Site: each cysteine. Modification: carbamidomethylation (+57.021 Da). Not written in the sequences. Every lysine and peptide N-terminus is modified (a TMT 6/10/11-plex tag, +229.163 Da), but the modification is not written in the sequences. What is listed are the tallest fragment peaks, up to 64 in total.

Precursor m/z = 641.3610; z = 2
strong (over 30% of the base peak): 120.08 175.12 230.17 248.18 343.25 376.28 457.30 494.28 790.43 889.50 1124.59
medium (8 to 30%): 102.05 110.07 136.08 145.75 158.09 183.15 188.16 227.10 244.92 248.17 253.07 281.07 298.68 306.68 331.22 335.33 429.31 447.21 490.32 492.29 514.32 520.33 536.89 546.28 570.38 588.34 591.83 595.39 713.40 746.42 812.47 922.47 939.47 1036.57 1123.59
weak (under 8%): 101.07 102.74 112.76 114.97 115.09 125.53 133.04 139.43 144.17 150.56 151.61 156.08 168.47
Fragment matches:
175.12  y1
492.29  y4
939.47  y8
343.25  b1
457.30  b2
514.32  b3
790.43  b5
889.50  b6
1036.57  b7
158.09  y1-NH3
429.31  a2
102.05  imm. E
120.08  imm. F
230.17  tag ion
Suggested sequence: LNGFEVFAR
Match probability: 99%
PTMs: only the fixed ones | Chemical formula: C57[13C]4H93N14[15N]O15 | Theoretical neutral mass: 1280.7080 Da | Intensity explained: 39% | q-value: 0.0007 | Order taken from the database: F4-E5

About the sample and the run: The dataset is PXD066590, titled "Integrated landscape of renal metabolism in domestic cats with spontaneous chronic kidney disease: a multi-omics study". The biological source of the sample is Felis catus. Tissue bead-beaten in RIPA, spiked with beta-lactoglobulin, reduced, alkylated, acetone precipitated, trypsin/Lys-C digested, TMT 6-plex labelled, pooled, RP and SCX cleaned; nanoLC-MS/MS on Orbitrap Fusion Lumos, three injections per TMT set. Conditions of this sample: material: kidney medulla. Protease for the digest: trypsin. The mass spectrometer was Orbitrap Fusion Lumos.